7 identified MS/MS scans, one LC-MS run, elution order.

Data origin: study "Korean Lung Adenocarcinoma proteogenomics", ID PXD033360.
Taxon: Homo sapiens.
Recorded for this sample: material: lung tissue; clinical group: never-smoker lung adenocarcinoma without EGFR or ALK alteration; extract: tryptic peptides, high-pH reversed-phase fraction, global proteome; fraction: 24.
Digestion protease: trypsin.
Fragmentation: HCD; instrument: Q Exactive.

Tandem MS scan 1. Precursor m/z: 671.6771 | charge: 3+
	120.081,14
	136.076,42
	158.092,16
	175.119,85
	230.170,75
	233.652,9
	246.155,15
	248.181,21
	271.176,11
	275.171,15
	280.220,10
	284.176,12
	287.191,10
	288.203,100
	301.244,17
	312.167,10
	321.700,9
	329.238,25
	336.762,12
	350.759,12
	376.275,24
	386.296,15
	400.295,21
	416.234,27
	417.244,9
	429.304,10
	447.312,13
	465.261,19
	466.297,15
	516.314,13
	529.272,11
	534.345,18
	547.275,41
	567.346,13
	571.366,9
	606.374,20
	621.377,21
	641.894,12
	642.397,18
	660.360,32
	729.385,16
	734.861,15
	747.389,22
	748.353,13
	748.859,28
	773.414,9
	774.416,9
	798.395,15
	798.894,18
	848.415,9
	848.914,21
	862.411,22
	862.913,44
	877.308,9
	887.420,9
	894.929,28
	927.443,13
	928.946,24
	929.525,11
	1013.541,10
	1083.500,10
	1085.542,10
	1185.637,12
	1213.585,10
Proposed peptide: (tmt)-GEMLSYGDRQEVEIR selected as M+2 [99%]
Formula: C82[13C]4H140N23[15N]O29S
Order not fixed by the main ion series: Y6-D8, Q10-E11
What each peak is: y1 175.119, y2 288.203, y3 417.244, y4 516.314, y6 773.414, y7^2+ 465.261, y13^2+ 798.395, y14^2+ 862.913, b1 287.191, b2 416.234, b3 547.275, b4 660.360, b5 747.389, b11^2+ 748.353, b13^2+ 862.411, y1-17 158.092, y2-17 271.176, b5-18 729.385, Imm-Y 136.076, whole tag 230.170, b11^2+ 13C 748.859, y6 13C 774.416, y13^2+ 13C 798.894

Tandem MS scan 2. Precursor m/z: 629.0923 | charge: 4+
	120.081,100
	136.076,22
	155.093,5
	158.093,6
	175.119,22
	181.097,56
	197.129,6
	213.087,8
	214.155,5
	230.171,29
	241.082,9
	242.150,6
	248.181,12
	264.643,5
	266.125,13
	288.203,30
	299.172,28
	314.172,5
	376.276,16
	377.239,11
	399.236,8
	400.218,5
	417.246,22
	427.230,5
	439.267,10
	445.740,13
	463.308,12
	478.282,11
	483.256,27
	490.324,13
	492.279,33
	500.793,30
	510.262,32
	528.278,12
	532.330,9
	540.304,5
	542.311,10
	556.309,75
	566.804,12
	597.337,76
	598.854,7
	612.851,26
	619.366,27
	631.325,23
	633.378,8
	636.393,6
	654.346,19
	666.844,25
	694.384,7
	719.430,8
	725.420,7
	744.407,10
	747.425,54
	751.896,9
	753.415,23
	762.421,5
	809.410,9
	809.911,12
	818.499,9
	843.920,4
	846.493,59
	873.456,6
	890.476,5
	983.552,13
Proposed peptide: (tmt)-YFNVHELEALLQEM(ox)SSK(tmt) selected as M+1 [90%]
Formula: C107[13C]8H180N24[15N]2O34S
Order not fixed by the main ion series: Y1-F2, L10-S15
What each peak is: y1 376.276, y2 463.308, b2 540.304, b3 654.346, b4 753.415, b5 890.476, b5^2+ 445.740, b6^2+ 510.262, b7^2+ 566.804, b8^2+ 631.325, b9^2+ 666.844, y3-18 532.330, y4-64 633.378, y5-64 762.421, a4 725.420, LEA internal 314.172, Imm-F 120.081, Imm-Y 136.076, whole tag 230.171

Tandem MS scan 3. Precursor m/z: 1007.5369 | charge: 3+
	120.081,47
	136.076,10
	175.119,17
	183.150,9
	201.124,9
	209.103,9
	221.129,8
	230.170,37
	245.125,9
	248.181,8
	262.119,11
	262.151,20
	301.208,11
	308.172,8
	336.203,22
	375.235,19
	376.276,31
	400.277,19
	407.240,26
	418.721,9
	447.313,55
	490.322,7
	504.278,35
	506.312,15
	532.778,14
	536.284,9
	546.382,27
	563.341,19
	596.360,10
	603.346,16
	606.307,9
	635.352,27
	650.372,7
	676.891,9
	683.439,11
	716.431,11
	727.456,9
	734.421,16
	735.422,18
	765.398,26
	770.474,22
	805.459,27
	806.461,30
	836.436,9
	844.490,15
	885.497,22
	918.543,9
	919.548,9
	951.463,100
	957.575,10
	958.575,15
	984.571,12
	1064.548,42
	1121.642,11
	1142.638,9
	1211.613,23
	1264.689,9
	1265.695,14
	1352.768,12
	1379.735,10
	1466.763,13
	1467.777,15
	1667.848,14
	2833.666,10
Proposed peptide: (tmt)-AVYSDADIFLLDDPLSAVDSHVAK(tmt) selected as M+1 [99%]
Formula: C131[13C]8H217N29[15N]2O43
Order not fixed by the main ion series: L10-D13, P14-L15, S16-A17
What each peak is: y1 376.276, y2 447.313, y3 546.382, y4 683.439, y5 770.474, y6 885.497, y7 984.571, y9 1142.638, y11 1352.768, y11^2+ 676.891, b1 301.208, b2 400.277, b3 563.341, b4 650.372, b5 765.398, b6 836.436, b7 951.463, b8 1064.548, b9 1211.613, b13 1667.848, LS internal 201.124, HVA internal 308.172, Imm-F 120.081, Imm-Y 136.076, whole tag 230.170

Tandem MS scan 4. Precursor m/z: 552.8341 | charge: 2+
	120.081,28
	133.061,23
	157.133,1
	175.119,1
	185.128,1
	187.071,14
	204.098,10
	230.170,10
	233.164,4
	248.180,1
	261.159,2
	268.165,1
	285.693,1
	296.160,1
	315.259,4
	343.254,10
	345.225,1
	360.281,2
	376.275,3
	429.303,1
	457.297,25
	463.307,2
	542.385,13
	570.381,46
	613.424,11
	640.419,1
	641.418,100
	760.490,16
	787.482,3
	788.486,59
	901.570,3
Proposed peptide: (tmt)-LNLAFIAN [99%]
Formula: C49[13C]4H86N11[15N]O13
Termini: one end was not made by the enzyme
Order not fixed by the main ion series: none
What each peak is: y1 133.061, y2 204.098, b1 343.254, b2 457.297, b3 570.381, b4 641.418, b5 788.486, b6 901.570, y2-17 187.071, a1 315.259, a2 429.303, a3 542.385, a4 613.424, a5 760.490, LA-28 internal 157.133, LA internal 185.128, FI-28 internal 233.164, FI internal 261.159, Imm-F 120.081, whole tag 230.170

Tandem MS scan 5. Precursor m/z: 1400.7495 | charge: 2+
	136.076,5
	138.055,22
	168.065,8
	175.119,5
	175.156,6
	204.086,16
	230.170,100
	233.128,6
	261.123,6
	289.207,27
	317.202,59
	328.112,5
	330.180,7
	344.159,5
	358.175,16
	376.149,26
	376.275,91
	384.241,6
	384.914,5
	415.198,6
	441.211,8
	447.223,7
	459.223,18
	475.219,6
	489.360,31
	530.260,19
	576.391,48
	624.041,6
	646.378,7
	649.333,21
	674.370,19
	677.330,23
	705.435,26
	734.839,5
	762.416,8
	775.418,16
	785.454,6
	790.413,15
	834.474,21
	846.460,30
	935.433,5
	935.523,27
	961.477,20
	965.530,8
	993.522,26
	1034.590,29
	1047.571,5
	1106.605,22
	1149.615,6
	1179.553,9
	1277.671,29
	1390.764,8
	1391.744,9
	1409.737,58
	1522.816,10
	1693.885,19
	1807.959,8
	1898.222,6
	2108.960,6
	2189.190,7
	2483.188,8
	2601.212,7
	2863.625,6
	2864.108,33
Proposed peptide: (tmt)-SPPYTAFLGNLPYDVTEESIK(tmt) selected as M+1 [99%]
Formula: C124[13C]8H201N25[15N]2O39
Order not fixed by the main ion series: P2-Y4, G9-N10, P12-Y13
What each peak is: y1 376.275, y2 489.360, y3 576.391, y4 705.435, y5 834.474, y6 935.523, y7 1034.590, y8 1149.615, y10 1409.737, y11 1522.816, y13 1693.885, b1 317.202, b4 674.370, b5 775.418, b6 846.460, b7 993.522, b8 1106.605, b10 1277.671, b11 1390.764, a1 289.207, a4 646.378, a7 965.530, PY-28 internal 233.128, PY internal 261.123, PPY internal 358.175, PYD internal 376.149, PPYT internal 459.223, PYDV internal 475.219, PPYTA internal 530.260, PPYTAF internal 677.330, Imm-Y 136.076, whole tag 230.170

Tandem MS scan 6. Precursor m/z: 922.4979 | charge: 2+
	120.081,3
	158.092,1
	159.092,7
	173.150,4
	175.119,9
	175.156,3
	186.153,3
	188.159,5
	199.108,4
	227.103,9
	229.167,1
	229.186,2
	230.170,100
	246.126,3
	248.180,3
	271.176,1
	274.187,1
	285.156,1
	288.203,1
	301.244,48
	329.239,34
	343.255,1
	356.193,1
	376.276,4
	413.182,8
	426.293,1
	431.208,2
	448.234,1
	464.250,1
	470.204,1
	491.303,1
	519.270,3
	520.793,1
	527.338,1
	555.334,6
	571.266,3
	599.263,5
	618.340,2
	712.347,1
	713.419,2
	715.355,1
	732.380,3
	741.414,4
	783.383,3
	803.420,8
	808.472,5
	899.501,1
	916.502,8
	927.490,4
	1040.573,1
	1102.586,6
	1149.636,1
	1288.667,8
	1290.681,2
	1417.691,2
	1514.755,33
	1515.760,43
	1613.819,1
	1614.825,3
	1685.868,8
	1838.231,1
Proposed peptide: (tmt)-VPEWWLANVAC(cam)LR selected as M+1 [99%]
Formula: C83[13C]4H132N21[15N]O20S
Order not fixed by the main ion series: none
What each peak is: y1 175.119, y2 288.203, y3 448.234, y4 519.270, y5 618.340, y6 732.380, y7 803.420, y8 916.502, y9 1102.586, y10 1288.667, y12 1514.755, b1 329.239, b2 426.293, b3 555.334, b4 741.414, b5 927.490, b6 1040.573, y1-17 158.092, y2-17 271.176, y3-17 431.208, y6-17 715.355, a1 301.244, a3 527.338, a4 713.419, a5 899.501, PE-28 internal 199.108, PE internal 227.103, ANV internal 285.156, ANVA internal 356.193, PEW internal 413.182, PEWW internal 599.263, PEWWL internal 712.347, PEWWLA internal 783.383, Imm-W 159.092, whole tag 230.170, y12 13C 1515.760

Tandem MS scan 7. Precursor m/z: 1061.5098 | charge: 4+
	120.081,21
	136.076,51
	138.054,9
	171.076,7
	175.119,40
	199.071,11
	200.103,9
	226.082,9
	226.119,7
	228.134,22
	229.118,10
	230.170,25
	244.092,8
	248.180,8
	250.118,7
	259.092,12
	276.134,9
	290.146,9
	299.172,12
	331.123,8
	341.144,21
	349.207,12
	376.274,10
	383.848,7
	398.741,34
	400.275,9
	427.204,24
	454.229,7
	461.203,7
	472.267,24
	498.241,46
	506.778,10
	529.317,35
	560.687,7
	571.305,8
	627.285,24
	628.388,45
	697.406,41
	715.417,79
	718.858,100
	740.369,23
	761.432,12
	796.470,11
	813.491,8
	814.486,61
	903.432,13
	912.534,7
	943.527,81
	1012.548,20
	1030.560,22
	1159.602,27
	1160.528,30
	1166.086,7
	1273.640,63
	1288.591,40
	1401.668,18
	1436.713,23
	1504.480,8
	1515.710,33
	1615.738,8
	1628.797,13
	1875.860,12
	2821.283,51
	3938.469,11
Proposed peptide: (tmt)-LGEVSVESENYVQAVEEFQSC(cam)LNLQEQYLEAHDR selected as M+1 [98%]
Formula: C180[13C]4H282N47[15N]O65S
Order not fixed by the main ion series: L1-G2, V12-Q19, S20-C21, E26-Q27
What each peak is: y1 175.119, y2 290.146, y3 427.204, y4 498.241, y5 627.285, y6 740.369, y7 903.432, y9 1160.528, y10 1288.591, y11 1401.668, y12 1515.710, y13 1628.797, y15 1875.860, b2 400.275, b3 529.317, b4 628.388, b5 715.417, b6 814.486, b7 943.527, b8 1030.560, b9 1159.602, b10 1273.640, b11 1436.713, b5-18 697.406, b6-18 796.470, b8-18 1012.548, QA internal 200.103, EN-18 internal 226.082, VQ internal 228.134, EV internal 229.118, EN internal 244.092, EE internal 259.092, FQ internal 276.134, VQA internal 299.172, SEN internal 331.123, Imm-F 120.081, Imm-Y 136.076, whole tag 230.170